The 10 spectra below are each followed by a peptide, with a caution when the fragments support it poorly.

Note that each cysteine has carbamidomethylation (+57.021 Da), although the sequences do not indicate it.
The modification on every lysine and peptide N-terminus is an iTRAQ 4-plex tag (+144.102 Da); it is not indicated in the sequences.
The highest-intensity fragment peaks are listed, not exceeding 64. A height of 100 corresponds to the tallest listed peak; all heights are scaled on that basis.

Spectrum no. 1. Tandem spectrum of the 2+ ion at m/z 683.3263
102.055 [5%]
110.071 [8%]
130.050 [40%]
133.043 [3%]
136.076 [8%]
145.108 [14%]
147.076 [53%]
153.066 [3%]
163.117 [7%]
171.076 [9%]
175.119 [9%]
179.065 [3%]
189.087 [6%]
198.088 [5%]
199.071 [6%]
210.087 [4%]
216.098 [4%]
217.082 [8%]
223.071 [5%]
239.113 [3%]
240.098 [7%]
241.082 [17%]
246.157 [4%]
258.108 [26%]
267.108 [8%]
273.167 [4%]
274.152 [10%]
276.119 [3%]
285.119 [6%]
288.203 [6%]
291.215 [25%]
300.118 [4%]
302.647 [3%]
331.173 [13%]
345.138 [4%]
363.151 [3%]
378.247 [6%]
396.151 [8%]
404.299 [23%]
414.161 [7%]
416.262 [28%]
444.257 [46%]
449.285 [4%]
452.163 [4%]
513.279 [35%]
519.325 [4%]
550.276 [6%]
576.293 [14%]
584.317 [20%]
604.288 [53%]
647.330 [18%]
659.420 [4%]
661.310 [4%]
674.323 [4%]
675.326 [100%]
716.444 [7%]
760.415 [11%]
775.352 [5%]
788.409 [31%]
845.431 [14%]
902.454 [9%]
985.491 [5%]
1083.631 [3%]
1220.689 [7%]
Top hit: CLEGARECAR (outside chance)
Peak assignments:
102.055 [5%] = Imm-E
110.071 [8%] = unknown
130.050 [40%] = unknown
133.043 [3%] = Imm-C(cam)
136.076 [8%] = unknown
145.108 [14%] = cleaved tag
147.076 [53%] = unknown
153.066 [3%] = unknown
163.117 [7%] = unknown
171.076 [9%] = unknown
175.119 [9%] = y1
179.065 [3%] = unknown
189.087 [6%] = unknown
198.088 [5%] = unknown
199.071 [6%] = unknown
210.087 [4%] = unknown
216.098 [4%] = unknown
217.082 [8%] = unknown
223.071 [5%] = unknown
239.113 [3%] = unknown
240.098 [7%] = internal EGA-H2O
241.082 [17%] = unknown
246.157 [4%] = y2
258.108 [26%] = internal EGA
267.108 [8%] = unknown
273.167 [4%] = unknown
274.152 [10%] = unknown
276.119 [3%] = unknown
285.119 [6%] = unknown
288.203 [6%] = unknown
291.215 [25%] = unknown
300.118 [4%] = unknown
302.647 [3%] = unknown
331.173 [13%] = unknown
345.138 [4%] = unknown
363.151 [3%] = unknown
378.247 [6%] = unknown
396.151 [8%] = unknown
404.299 [23%] = unknown
414.161 [7%] = unknown
416.262 [28%] = unknown
444.257 [46%] = unknown
449.285 [4%] = unknown
452.163 [4%] = unknown
513.279 [35%] = unknown
519.325 [4%] = unknown
550.276 [6%] = unknown
576.293 [14%] = a4
584.317 [20%] = unknown
604.288 [53%] = b4
647.330 [18%] = a5
659.420 [4%] = unknown
661.310 [4%] = unknown
674.323 [4%] = prec-H2O²⁺
675.326 [100%] = b5
716.444 [7%] = unknown
760.415 [11%] = unknown
775.352 [5%] = unknown
788.409 [31%] = unknown
845.431 [14%] = unknown
902.454 [9%] = unknown
985.491 [5%] = unknown
1083.631 [3%] = unknown
1220.689 [7%] = unknown

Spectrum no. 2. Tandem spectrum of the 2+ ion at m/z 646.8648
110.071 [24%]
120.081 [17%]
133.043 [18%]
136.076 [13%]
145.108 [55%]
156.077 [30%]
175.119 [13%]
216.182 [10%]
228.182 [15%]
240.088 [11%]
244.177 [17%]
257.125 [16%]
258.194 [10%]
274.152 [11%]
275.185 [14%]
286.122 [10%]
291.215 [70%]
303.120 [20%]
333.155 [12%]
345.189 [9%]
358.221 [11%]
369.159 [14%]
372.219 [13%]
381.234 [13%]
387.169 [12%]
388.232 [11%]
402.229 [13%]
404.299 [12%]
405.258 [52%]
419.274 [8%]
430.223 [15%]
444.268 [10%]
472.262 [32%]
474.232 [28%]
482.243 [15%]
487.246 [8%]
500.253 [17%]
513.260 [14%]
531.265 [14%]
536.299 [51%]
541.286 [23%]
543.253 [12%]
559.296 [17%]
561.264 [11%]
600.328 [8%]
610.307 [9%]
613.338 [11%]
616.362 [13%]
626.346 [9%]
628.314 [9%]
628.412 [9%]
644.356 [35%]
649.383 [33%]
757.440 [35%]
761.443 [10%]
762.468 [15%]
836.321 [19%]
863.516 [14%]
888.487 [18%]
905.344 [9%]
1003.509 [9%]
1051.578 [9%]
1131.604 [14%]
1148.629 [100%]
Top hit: none found

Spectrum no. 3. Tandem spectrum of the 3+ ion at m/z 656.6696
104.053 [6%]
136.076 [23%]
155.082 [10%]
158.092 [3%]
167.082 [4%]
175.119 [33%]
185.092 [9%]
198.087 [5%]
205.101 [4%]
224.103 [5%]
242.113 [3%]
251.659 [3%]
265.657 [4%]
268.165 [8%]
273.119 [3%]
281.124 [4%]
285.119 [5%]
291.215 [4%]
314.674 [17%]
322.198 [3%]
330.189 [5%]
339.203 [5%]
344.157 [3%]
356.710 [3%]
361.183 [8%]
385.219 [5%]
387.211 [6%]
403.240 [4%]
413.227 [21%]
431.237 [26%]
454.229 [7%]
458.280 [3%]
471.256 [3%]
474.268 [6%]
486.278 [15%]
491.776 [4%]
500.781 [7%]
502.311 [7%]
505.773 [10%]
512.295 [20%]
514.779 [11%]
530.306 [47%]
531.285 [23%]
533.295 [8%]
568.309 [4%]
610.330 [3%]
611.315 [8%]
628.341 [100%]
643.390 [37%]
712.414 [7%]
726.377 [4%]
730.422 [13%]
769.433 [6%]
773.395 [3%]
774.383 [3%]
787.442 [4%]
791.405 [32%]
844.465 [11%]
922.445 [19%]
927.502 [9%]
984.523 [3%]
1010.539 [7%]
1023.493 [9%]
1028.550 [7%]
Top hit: TQRLSPNSDRNGDAHR (uncertain)
Peak assignments:
104.053 [6%] = unknown
136.076 [23%] = unknown
155.082 [10%] = unknown
158.092 [3%] = y1-NH3
167.082 [4%] = unknown
175.119 [33%] = y1
185.092 [9%] = unknown
198.087 [5%] = unknown
205.101 [4%] = unknown
224.103 [5%] = unknown
242.113 [3%] = unknown
251.659 [3%] = unknown
265.657 [4%] = b3²⁺
268.165 [8%] = unknown
273.119 [3%] = unknown
281.124 [4%] = unknown
285.119 [5%] = unknown
291.215 [4%] = unknown
314.674 [17%] = unknown
322.198 [3%] = b4²⁺
330.189 [5%] = unknown
339.203 [5%] = unknown
344.157 [3%] = unknown
356.710 [3%] = b5-H2O²⁺
361.183 [8%] = unknown
385.219 [5%] = unknown
387.211 [6%] = unknown
403.240 [4%] = unknown
413.227 [21%] = unknown
431.237 [26%] = unknown
454.229 [7%] = unknown
458.280 [3%] = unknown
471.256 [3%] = b7²⁺
474.268 [6%] = unknown
486.278 [15%] = unknown
491.776 [4%] = unknown
500.781 [7%] = unknown
502.311 [7%] = a3
505.773 [10%] = b8-H2O²⁺
512.295 [20%] = b3-H2O
514.779 [11%] = b8²⁺
530.306 [47%] = b3
531.285 [23%] = unknown
533.295 [8%] = unknown
568.309 [4%] = unknown
610.330 [3%] = unknown
611.315 [8%] = unknown
628.341 [100%] = unknown
643.390 [37%] = b4
712.414 [7%] = b5-H2O
726.377 [4%] = unknown
730.422 [13%] = b5
769.433 [6%] = unknown
773.395 [3%] = unknown
774.383 [3%] = unknown
787.442 [4%] = unknown
791.405 [32%] = unknown
844.465 [11%] = unknown
922.445 [19%] = unknown
927.502 [9%] = unknown
984.523 [3%] = unknown
1010.539 [7%] = b8-H2O
1023.493 [9%] = unknown
1028.550 [7%] = b8

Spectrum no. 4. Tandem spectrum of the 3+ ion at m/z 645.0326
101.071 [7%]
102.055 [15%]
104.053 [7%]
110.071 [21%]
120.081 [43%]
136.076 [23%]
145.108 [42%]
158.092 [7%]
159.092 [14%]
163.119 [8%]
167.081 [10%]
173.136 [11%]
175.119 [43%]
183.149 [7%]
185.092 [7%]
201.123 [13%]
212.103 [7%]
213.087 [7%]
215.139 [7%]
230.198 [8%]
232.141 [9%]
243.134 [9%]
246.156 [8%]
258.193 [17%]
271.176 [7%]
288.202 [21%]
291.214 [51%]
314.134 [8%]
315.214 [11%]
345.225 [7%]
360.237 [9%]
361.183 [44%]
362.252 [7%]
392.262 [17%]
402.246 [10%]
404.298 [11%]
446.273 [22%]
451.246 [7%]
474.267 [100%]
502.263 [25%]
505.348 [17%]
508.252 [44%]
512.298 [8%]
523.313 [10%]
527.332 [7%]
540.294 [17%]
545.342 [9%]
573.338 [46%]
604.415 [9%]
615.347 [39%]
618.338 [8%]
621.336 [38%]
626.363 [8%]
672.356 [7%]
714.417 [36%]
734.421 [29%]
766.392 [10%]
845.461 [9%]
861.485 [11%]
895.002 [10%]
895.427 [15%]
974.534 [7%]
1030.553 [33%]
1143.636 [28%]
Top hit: VTVSDIEKELNELR (favoured)
Peak assignments:
101.071 [7%] = unknown
102.055 [15%] = Imm-E
104.053 [7%] = unknown
110.071 [21%] = unknown
120.081 [43%] = unknown
136.076 [23%] = unknown
145.108 [42%] = cleaved tag
158.092 [7%] = y1-NH3
159.092 [14%] = unknown
163.119 [8%] = unknown
167.081 [10%] = unknown
173.136 [11%] = unknown
175.119 [43%] = y1
183.149 [7%] = unknown
185.092 [7%] = unknown
201.123 [13%] = unknown
212.103 [7%] = unknown
213.087 [7%] = unknown
215.139 [7%] = unknown
230.198 [8%] = unknown
232.141 [9%] = unknown
243.134 [9%] = unknown
246.156 [8%] = unknown
258.193 [17%] = unknown
271.176 [7%] = y2-NH3
288.202 [21%] = y2
291.214 [51%] = unknown
314.134 [8%] = unknown
315.214 [11%] = unknown
345.225 [7%] = b2
360.237 [9%] = unknown
361.183 [44%] = unknown
362.252 [7%] = unknown
392.262 [17%] = unknown
402.246 [10%] = unknown
404.298 [11%] = unknown
446.273 [22%] = unknown
451.246 [7%] = unknown
474.267 [100%] = unknown
502.263 [25%] = unknown
505.348 [17%] = unknown
508.252 [44%] = unknown
512.298 [8%] = unknown
523.313 [10%] = y7²⁺
527.332 [7%] = unknown
540.294 [17%] = unknown
545.342 [9%] = unknown
573.338 [46%] = unknown
604.415 [9%] = unknown
615.347 [39%] = unknown
618.338 [8%] = unknown
621.336 [38%] = unknown
626.363 [8%] = y5-H2O
672.356 [7%] = unknown
714.417 [36%] = unknown
734.421 [29%] = unknown
766.392 [10%] = unknown
845.461 [9%] = y13²⁺
861.485 [11%] = unknown
895.002 [10%] = unknown
895.427 [15%] = unknown
974.534 [7%] = unknown
1030.553 [33%] = unknown
1143.636 [28%] = unknown

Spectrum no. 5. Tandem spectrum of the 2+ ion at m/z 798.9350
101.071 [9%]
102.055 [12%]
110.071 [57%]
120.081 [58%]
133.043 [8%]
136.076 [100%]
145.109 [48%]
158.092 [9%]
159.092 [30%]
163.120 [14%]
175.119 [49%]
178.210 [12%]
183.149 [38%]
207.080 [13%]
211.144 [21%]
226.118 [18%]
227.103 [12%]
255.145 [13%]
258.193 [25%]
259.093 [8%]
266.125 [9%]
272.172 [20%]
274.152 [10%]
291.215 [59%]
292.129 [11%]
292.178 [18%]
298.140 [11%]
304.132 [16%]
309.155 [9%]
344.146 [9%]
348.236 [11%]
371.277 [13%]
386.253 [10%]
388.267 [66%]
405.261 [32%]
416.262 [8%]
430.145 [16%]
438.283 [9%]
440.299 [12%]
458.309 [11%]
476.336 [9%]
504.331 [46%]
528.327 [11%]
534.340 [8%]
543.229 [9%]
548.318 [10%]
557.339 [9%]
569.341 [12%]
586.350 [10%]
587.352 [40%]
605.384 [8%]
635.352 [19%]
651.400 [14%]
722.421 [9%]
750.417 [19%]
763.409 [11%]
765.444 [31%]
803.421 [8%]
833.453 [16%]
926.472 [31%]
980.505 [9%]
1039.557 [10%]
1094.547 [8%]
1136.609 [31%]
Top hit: unidentified

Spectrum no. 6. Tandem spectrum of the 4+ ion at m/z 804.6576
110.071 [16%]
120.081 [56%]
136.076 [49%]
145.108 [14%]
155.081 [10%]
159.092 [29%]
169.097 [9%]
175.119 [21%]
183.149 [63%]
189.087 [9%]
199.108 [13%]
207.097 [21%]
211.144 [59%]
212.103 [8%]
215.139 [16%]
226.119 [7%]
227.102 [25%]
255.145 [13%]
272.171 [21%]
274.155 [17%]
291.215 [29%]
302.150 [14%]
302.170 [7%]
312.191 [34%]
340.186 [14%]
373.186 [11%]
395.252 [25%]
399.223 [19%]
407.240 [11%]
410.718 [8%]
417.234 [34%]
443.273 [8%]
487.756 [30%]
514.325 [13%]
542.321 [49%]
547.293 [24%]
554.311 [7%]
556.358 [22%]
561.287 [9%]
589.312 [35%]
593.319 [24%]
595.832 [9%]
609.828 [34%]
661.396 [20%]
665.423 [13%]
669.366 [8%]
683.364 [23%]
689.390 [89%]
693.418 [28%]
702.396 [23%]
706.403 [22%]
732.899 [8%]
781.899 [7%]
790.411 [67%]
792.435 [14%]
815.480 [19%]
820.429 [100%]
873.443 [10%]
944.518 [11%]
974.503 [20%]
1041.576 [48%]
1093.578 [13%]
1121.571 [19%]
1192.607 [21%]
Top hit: unknown

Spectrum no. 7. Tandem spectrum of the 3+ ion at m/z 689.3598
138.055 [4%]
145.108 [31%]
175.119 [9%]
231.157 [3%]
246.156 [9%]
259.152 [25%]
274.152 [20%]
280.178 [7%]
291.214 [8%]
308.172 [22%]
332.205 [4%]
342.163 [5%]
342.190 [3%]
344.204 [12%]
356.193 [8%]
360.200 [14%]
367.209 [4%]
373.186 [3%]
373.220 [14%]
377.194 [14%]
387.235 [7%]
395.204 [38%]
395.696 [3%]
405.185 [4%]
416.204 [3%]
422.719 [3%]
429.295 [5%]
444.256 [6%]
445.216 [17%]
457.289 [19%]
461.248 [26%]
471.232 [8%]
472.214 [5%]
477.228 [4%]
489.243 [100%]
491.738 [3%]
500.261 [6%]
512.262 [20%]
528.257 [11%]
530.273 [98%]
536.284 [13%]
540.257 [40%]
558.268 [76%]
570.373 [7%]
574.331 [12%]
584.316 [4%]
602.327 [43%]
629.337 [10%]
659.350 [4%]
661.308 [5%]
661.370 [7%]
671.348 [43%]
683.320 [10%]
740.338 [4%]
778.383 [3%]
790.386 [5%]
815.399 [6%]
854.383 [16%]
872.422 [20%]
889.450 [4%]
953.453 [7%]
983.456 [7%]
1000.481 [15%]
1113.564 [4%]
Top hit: unassigned

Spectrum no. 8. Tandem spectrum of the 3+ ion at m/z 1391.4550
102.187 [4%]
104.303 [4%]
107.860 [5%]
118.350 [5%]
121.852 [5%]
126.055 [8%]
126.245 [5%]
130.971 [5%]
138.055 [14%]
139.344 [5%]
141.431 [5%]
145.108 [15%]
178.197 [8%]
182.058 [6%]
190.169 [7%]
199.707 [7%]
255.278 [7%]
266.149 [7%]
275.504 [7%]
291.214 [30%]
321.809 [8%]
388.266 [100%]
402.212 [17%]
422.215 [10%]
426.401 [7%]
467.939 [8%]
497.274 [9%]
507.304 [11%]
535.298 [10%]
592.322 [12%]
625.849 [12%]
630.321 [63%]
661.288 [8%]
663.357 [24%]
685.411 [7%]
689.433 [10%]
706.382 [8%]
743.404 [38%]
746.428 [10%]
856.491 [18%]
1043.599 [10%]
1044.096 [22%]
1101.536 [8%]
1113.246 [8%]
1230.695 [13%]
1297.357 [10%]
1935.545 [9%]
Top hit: unidentified

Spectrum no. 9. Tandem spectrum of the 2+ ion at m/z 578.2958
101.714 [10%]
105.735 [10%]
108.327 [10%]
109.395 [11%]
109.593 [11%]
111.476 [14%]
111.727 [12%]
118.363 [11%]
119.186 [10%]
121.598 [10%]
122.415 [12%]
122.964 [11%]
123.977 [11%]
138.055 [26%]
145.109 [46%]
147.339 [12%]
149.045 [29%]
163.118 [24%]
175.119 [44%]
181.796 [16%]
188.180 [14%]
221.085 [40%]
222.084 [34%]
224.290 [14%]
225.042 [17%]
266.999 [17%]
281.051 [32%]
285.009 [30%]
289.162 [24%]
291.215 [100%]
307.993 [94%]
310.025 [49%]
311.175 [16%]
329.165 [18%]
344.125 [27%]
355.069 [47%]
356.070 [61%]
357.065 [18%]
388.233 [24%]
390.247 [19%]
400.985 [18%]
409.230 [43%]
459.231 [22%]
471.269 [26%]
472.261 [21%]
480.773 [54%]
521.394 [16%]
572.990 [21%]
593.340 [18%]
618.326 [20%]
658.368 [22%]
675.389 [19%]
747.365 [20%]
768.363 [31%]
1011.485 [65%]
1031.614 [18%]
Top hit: no confident match

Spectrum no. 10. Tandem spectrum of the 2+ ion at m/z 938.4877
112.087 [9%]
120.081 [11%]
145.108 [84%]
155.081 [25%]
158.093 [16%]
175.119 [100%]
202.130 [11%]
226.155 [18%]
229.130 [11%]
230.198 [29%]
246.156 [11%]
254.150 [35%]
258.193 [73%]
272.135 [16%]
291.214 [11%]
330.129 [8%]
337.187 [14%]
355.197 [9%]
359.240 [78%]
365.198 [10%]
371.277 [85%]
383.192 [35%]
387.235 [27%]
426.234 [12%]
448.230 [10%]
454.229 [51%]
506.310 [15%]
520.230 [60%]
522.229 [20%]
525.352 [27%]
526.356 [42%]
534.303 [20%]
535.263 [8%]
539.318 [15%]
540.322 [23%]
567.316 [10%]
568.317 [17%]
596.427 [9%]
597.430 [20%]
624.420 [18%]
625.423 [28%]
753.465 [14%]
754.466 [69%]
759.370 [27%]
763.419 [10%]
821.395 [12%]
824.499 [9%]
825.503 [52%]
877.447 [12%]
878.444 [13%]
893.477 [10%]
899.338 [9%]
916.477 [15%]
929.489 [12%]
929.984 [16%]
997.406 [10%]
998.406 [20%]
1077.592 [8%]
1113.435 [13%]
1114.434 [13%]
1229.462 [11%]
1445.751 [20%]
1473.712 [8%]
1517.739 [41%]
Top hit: not identified

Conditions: Taxonomy: Mus musculus. Experimental condition: material: sperm; itraq mix: Cmtm4 knockout and wild type. Digestion enzyme: trypsin. Spectrometer: Q Exactive.